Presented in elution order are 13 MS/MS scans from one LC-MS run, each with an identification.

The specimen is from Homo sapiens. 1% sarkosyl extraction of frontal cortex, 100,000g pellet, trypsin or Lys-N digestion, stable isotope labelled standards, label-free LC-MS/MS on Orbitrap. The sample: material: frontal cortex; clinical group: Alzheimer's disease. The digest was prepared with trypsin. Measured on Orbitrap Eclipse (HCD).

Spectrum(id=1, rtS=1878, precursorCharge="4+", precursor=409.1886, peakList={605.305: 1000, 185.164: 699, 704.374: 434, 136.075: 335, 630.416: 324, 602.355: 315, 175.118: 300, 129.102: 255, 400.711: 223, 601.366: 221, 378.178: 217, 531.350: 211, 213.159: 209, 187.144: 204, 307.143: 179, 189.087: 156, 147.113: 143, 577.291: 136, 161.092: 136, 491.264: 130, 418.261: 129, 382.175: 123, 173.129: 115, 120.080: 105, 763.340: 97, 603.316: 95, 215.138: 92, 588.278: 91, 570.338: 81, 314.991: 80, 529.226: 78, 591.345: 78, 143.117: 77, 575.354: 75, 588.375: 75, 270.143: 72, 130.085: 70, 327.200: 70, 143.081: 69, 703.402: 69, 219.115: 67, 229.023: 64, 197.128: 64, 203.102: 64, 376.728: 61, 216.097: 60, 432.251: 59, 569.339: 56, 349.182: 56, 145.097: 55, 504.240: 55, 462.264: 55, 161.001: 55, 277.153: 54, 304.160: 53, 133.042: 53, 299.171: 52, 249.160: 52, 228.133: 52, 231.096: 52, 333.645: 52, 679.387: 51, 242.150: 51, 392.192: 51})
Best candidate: LYYVC[+57.0215]TAPHC[+57.0215]GHR
Certainty: 90%
PTMs: carbamidomethylation on C5 and carbamidomethylation on C10
Theoretical neutral mass: 1632.7290 Da
Intensity explained: 13%
Taxon: Homo sapiens
Order not shown by the fragments: L1-Y2, Y3-A7, C10-H12
Explained peaks:
imm. C(cam)	133.042
imm. Y	136.075
y1	175.118
a2	249.160
b2	277.153
y5(2+)	333.645
y6(2+)	382.175
y4	529.226
y6	763.340

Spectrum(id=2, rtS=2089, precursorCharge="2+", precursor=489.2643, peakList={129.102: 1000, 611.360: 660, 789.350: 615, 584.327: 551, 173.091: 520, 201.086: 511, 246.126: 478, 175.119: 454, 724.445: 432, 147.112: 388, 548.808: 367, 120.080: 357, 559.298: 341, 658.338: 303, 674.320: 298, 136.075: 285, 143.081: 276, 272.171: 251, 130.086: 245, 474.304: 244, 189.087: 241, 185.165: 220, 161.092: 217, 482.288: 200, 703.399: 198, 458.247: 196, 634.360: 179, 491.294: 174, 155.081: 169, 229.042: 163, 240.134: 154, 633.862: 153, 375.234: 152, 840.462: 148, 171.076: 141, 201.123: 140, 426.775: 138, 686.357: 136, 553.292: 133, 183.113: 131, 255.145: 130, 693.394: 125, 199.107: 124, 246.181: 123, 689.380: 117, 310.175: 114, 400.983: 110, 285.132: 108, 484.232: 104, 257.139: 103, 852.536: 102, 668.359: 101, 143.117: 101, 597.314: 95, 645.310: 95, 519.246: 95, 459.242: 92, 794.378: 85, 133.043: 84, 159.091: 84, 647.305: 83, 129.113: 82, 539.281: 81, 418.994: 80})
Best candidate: HFAGALAYK
Certainty: 99%
PTMs: none
Theoretical neutral mass: 976.5131 Da
Intensity explained: 22%
Taxon: Homo sapiens
Order not shown by the fragments: A3-A5
Explained peaks:
imm. F	120.080
y1-H2O	129.102
y1-NH3	130.086
imm. Y	136.075
y1	147.112
a2	257.139
b2	285.132
y2	310.175
b5	484.232
b6	597.314
b7	668.359
y7	693.394
y8	840.462
Further peaks fit a co-eluting peptide: AEVADEKLHVTVR, charge 3, m/z 489.60; its peaks: y1 175.119, b2 201.086, y3 375.234, y4 474.304, y5 611.360, y6 724.445, y7 852.536

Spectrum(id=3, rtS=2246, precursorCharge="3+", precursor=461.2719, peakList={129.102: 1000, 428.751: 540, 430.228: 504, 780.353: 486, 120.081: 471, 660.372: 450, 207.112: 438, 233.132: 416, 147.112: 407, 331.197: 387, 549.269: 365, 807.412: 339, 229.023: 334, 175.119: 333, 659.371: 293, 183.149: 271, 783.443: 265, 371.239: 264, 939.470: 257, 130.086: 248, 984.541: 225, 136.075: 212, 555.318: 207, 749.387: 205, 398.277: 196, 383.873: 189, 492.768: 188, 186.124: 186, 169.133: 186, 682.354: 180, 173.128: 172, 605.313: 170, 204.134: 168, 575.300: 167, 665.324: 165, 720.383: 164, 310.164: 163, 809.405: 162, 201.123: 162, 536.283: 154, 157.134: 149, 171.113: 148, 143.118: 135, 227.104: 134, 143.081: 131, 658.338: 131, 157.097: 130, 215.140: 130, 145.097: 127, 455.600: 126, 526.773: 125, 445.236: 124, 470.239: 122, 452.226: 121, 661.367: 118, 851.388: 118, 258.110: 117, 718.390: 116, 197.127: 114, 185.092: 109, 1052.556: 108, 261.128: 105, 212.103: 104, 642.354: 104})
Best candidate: KGLVPTKLDPEGK
Certainty: 99%
PTMs: none
Theoretical neutral mass: 1380.7977 Da
Intensity explained: 23%
Taxon: Homo sapiens
Order not shown by the fragments: K1-G2, L3-V4, P5-K7, L8-D9, P10-E11
Explained peaks:
y1-H2O	129.102
y1-NH3	130.086
y1	147.112
b2	186.124
y2	204.134
b4	398.277
y4	430.228
prec-NH3(3+)	455.600
y9(2+)	492.768
y6	658.338
y9	984.541
Further peaks fit a co-eluting peptide: AADEDVFR, charge 2, m/z 461.72; its peaks: b2 143.081, y1 175.119, b3 258.110, y4 536.283, y5 665.324, y6 780.353, y7 851.388

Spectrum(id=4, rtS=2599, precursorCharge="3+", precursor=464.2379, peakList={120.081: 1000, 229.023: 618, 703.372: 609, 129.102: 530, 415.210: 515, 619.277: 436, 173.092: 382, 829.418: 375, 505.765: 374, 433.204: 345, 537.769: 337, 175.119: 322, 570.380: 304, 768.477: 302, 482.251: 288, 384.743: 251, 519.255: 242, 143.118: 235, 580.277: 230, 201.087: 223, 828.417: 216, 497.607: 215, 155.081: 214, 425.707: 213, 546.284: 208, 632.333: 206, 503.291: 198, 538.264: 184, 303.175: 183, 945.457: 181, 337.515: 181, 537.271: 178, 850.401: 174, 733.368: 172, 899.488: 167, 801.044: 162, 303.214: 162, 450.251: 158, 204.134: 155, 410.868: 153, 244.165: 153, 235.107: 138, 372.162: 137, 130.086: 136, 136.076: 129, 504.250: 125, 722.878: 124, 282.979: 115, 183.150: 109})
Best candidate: EAVQLM[+15.9949]AEAEKR
Certainty: 99%
PTMs: oxidation on M6
Theoretical neutral mass: 1389.6922 Da
Intensity explained: 30%
Taxon: Homo sapiens
Order not shown by the fragments: E1-A2, A9-E10
Explained peaks:
a2	173.092
y1	175.119
b2	201.087
y2	303.214
y7(2+)	425.707
y8-CH4SO(2+)	450.251
y8(2+)	482.251
y4	503.291
y9-H2O(2+)	537.271
y9-NH3(2+)	537.769
y9(2+)	546.284
y5	632.333
y6	703.372
y7	850.401
y8-CH4SO	899.488

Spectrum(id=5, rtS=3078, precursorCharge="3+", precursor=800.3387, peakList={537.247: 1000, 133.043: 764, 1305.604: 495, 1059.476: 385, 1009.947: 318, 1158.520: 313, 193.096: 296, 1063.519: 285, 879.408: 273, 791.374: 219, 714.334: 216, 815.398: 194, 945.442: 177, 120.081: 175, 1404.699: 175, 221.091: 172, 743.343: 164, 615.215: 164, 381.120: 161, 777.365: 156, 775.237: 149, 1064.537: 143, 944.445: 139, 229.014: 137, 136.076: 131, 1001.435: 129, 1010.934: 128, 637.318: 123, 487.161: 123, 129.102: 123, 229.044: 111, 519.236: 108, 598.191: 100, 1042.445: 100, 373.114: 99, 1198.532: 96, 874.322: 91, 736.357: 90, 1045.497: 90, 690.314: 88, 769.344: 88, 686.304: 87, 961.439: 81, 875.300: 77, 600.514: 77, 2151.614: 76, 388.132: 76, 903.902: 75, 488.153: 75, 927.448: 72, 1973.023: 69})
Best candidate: GYC[+57.0215]PDC[+57.0215]NQVFVDETSTQNHK
Certainty: 99%
PTMs: carbamidomethylation on C3 and carbamidomethylation on C6
Theoretical neutral mass: 2397.9954 Da
Intensity explained: 50%
Taxon: Homo sapiens
Order not shown by the fragments: G1-Y2, C6-Q8, T14-K20
Explained peaks:
imm. F	120.081
y1-H2O	129.102
imm. C(cam)	133.043
imm. Y	136.076
a2	193.096
b2	221.091
int. C[+57.0215]PD	373.114
b3	381.120
int. PDC[+57.0215]N	487.161
int. PDC[+57.0215]NQ	615.215
y7	815.398
y15(2+)	903.902
y8	944.445
y16(2+)	961.439
y17-NH3(2+)	1001.435
y17(2+)	1009.947
y9-NH3	1042.445
y9	1059.476
y10	1158.520
y11	1305.604
y12	1404.699

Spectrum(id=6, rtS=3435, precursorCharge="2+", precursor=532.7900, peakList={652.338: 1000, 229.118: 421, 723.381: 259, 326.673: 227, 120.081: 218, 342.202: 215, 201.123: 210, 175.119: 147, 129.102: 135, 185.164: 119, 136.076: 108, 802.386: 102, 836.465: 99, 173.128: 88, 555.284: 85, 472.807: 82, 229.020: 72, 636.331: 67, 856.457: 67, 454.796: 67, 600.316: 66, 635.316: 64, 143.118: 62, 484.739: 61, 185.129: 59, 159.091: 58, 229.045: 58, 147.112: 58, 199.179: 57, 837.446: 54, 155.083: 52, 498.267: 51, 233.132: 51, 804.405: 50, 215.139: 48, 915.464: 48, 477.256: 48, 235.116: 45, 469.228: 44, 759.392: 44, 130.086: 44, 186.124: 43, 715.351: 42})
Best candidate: DLLAPGPPER
Certainty: 99%
PTMs: none
Theoretical neutral mass: 1063.5662 Da
Intensity explained: 58%
Taxon: Homo sapiens
Order not shown by the fragments: D1-L2, P7-E9
Explained peaks:
int. PG	155.083
y1	175.119
int. LA	185.129
a2	201.123
b2	229.118
y6(2+)	326.673
b3	342.202
y4	498.267
y5	555.284
y6-NH3	635.316
y6	652.338
y7	723.381
y8	836.465

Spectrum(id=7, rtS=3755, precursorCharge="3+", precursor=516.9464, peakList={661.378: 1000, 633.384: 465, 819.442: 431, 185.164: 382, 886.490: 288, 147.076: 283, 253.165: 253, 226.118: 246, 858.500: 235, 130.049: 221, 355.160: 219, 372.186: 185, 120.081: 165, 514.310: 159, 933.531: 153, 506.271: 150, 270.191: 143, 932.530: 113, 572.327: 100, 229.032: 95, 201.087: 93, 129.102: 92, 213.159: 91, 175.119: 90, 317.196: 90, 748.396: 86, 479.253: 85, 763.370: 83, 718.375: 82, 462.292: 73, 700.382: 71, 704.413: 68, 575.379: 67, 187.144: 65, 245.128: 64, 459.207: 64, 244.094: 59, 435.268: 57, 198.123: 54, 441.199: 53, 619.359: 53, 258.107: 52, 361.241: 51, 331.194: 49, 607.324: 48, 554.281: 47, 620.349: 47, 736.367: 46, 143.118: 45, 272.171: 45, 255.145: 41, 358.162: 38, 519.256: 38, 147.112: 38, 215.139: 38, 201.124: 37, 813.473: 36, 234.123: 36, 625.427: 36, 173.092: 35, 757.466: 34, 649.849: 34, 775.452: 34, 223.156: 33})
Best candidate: LHDQLELQHFLR
Certainty: 90%
PTMs: none
Theoretical neutral mass: 1547.8209 Da
Intensity explained: 13%
Taxon: Homo sapiens
Order not shown by the fragments: D3-L5, F10-L11
Explained peaks:
imm. F	120.081
y1	175.119
a2	223.156
y2-H2O	270.191
y3	435.268
y11(3+)	479.253
y4	572.327
b5	607.324
y10(2+)	649.849
y5	700.382
y11(2+)	718.375
b6	736.367
y6	813.473
Further peaks fit a co-eluting peptide: VLDELTLTK, charge 2, m/z 516.30; its peaks: y1 147.112, b2 213.159, y4 462.292, y5 575.379, y6 704.413, y7 819.442, y8 932.530

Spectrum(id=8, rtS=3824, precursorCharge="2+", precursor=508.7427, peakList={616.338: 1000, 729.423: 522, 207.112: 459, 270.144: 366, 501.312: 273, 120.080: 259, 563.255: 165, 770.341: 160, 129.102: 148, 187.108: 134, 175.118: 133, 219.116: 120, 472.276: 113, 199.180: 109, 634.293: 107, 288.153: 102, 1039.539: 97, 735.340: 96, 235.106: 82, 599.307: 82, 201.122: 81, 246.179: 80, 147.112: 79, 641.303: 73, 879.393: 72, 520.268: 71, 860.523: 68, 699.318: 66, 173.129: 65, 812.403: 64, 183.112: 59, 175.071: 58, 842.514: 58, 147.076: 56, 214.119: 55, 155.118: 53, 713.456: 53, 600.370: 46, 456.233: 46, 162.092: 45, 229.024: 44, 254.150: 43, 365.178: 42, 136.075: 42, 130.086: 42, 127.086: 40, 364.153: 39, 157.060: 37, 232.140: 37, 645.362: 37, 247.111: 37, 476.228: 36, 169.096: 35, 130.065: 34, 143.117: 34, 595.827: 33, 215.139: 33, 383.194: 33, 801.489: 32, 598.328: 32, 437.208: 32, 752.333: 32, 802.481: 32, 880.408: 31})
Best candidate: [-17.0265]-QAVTASWDR
Certainty: 90%
PTMs: cyclisation to pyroglutamate on the N-terminus
Theoretical neutral mass: 1015.4723 Da
Intensity explained: 10%
Taxon: Homo sapiens
Order not shown by the fragments: Q1-V3, W7-D8
Explained peaks:
y1	175.118
a3	254.150
b4-H2O	365.178
b4	383.194
b5-NH3	437.208
y3	476.228
y4	563.255
y5	634.293
y6	735.340

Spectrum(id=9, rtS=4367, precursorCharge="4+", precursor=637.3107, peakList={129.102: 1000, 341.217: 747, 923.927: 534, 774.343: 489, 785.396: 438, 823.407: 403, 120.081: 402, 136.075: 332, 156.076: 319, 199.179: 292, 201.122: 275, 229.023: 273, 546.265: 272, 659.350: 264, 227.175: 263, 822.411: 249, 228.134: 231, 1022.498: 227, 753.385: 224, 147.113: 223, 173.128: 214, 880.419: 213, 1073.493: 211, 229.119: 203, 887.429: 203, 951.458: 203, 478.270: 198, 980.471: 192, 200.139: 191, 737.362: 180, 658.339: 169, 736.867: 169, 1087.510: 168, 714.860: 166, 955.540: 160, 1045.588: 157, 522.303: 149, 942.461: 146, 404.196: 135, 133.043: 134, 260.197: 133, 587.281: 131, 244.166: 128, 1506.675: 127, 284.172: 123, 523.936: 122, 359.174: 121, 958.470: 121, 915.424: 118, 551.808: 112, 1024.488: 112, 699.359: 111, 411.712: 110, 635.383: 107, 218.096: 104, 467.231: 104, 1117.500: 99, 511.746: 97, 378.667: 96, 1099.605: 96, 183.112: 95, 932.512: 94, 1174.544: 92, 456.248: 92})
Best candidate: LDLNMLSDSENSQHLELHEPPK
Certainty: 90%
PTMs: none
Theoretical neutral mass: 2545.2119 Da
Intensity explained: 31%
Taxon: Homo sapiens
Order not shown by the fragments: L1-D2, L3-N4, D8-E10, N11-Q13, H14-E19
Explained peaks:
y1-H2O	129.102
y1	147.113
a2	201.122
b2	229.119
y2	244.166
y3	341.217
int. LNM	359.174
b4	456.248
b5	587.281
y12(2+)	714.860
y15(2+)	880.419
y16-NH3(2+)	915.424
y16(2+)	923.927
y17(2+)	980.471
y9	1099.605

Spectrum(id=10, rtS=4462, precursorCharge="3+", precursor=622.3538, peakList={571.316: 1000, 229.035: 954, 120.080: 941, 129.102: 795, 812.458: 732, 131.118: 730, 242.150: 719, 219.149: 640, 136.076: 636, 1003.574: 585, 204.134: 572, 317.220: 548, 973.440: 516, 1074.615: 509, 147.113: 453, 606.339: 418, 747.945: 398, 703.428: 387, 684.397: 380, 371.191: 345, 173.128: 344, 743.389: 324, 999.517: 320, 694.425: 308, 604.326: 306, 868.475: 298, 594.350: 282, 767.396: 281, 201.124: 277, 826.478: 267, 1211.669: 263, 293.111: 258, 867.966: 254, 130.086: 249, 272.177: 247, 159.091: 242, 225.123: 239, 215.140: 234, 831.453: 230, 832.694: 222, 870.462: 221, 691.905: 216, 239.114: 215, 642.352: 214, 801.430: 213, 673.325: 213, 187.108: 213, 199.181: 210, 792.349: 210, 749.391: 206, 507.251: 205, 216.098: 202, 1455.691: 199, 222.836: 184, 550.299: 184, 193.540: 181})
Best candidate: LQEIVAHASNVSSLVLGK
Certainty: 99%
PTMs: none
Theoretical neutral mass: 1864.0418 Da
Intensity explained: 39%
Taxon: Homo sapiens
Order not shown by the fragments: L1-Q2, I4-A6, S9-V11, S12-V15
Explained peaks:
y1-H2O	129.102
y1-NH3	130.086
y1	147.113
y2-NH3	187.108
y2	204.134
b2-NH3	225.123
b2	242.150
y3	317.220
b3	371.191
y12(2+)	606.339
y7	703.428
y15(2+)	747.945
y16(2+)	812.458
b16(2+)	831.453
y17-NH3(2+)	867.966
y17-NH3(2+) 13C	868.475
y10	1003.574
y11	1074.615
y12	1211.669

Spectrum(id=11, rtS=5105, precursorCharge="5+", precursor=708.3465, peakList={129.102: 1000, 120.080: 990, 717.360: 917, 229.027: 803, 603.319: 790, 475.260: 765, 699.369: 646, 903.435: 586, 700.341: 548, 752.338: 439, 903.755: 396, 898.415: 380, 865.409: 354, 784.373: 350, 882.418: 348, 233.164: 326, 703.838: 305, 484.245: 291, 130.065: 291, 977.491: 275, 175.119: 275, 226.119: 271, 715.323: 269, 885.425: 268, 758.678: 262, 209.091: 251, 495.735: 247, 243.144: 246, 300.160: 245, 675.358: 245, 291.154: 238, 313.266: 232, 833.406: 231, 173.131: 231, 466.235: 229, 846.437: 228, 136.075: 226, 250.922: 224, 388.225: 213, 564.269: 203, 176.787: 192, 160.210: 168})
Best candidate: NKGPSPVSSEGIKDFFSM[+15.9949]KPEWENLNQSNVR
Certainty: 90%
PTMs: oxidation on M18
Theoretical neutral mass: 3536.6994 Da
Intensity explained: 41%
Taxon: Homo sapiens
Order not shown by the fragments: N1-K2, G3-S5, V7-G11, I12-D14, F15-E23, N24-L25, N29-V30
Explained peaks:
imm. F	120.080
y1	175.119
b2-NH3	226.119
b2	243.144
b6(2+)	291.154
y3	388.225
b14(3+)	466.235
y4	475.260
b5	484.245
b6-NH3	564.269
y5	603.319
y6-NH3	700.341
y6	717.360
y20(3+)	833.406
b23(3+)	865.409

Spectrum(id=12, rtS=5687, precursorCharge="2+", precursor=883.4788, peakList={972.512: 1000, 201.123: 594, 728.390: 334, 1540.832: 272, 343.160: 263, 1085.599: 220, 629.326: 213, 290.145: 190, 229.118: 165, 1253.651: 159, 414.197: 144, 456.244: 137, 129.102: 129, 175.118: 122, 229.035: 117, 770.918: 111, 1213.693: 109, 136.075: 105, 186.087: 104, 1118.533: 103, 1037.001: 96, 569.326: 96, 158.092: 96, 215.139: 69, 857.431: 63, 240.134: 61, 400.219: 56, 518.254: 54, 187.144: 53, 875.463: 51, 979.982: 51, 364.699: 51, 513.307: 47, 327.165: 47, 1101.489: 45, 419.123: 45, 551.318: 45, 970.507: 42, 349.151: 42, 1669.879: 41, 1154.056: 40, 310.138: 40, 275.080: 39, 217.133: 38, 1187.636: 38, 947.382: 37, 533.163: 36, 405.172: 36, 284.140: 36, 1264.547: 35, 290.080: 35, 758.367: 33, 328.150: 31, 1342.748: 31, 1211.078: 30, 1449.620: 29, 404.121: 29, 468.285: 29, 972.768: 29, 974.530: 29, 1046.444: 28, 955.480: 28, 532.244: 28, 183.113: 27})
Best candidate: TLANLPWIVEPGQEAK
Certainty: 90%
PTMs: none
Theoretical neutral mass: 1764.9410 Da
Intensity explained: 22%
Order not shown by the fragments: T1-L2, A3-N4, P6-I8, P11-K16
Explained peaks:
y1-H2O	129.102
a2	187.144
y2-NH3	201.123
b2	215.139
b4	400.219
b5	513.307
y6	629.326
y7	758.367
y8	857.431
y11	1253.651
Further peaks fit a co-eluting peptide: DINAYNC[+57.0215]EEPTEKLPFPIIDDR, charge 3, m/z 883.75; its peaks: y1 175.118, b2 229.118, y2 290.145, b3 343.160, y3 405.172, b4 414.197, y4 518.254, y6 728.390, y7 875.463, y8 972.512, y9 1085.599, y10 1213.693, y13 1540.832, y14 1669.879

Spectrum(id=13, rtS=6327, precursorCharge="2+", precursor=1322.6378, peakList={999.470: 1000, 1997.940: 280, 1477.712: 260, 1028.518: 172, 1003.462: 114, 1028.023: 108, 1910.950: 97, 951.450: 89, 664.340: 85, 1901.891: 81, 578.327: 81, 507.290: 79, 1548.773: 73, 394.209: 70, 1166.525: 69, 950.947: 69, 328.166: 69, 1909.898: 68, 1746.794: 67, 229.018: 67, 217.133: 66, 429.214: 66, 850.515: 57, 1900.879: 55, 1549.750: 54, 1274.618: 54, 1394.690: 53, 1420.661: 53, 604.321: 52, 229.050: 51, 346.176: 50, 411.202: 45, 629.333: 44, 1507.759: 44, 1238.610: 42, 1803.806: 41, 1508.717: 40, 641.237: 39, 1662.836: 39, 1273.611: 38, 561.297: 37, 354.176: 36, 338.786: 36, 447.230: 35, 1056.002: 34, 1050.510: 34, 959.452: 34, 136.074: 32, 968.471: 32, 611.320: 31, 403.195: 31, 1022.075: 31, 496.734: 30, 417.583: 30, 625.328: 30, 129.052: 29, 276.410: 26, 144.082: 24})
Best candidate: SLPFTTPPGPTQFFYTEEPQGFR
Certainty: 90%
PTMs: none
Theoretical neutral mass: 2643.2646 Da
Intensity explained: 44%
Taxon: Homo sapiens
Order not shown by the fragments: S1-T6, P10-Q12, F13-E18, P19-R23
Explained peaks:
imm. Y	136.074
int. PFT-H2O	328.166
int. PFT	346.176
y5	604.321
b6-H2O	629.333
y16(2+)	950.947
y16(2+) 13C	951.450
y17(2+)	999.470
y11	1420.661
y14	1746.794
y15	1803.806
y16	1900.879
y16 13C	1901.891
y17	1997.940